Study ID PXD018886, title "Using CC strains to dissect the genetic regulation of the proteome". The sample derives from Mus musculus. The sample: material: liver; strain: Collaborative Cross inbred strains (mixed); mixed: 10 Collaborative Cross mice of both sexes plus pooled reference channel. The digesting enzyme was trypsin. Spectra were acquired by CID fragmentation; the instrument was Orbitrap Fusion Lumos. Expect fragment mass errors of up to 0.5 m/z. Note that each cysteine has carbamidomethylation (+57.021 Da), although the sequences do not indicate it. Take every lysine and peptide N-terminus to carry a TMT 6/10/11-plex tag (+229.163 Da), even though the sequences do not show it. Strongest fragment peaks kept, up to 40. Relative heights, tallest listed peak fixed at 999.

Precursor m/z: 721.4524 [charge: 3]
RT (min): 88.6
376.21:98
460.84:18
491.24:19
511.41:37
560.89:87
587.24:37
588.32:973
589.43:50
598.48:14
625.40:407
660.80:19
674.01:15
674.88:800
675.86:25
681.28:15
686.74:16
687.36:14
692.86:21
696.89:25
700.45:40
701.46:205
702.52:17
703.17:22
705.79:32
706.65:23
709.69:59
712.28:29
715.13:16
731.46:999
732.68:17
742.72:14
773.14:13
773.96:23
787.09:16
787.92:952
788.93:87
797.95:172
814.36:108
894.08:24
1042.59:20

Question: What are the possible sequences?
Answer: KVSFTVEVLLPDK, confident

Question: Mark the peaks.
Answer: y1 376.21; b5(2+) 511.41; b6(2+) 560.89; b1 587.24; y3 588.32; y3 M+1 589.43; b7(2+) 625.40; b8(2+) 674.88; y4 701.46; y4 M+1 702.52; b9(2+) 731.46; b10(2+) 787.92; y5 814.36; b12(2+) 894.08; y7 1042.59

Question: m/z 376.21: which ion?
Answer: mz=376.21; ion=y1; description=the last residue (K), charge 1+

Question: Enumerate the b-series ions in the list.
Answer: b1, b5, b6, b7, b8, b9, b10 and b12.

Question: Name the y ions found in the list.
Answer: y1, y3, y4, y5 and y7.

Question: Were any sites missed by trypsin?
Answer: Cleavage did not occur after K1; the total is 1.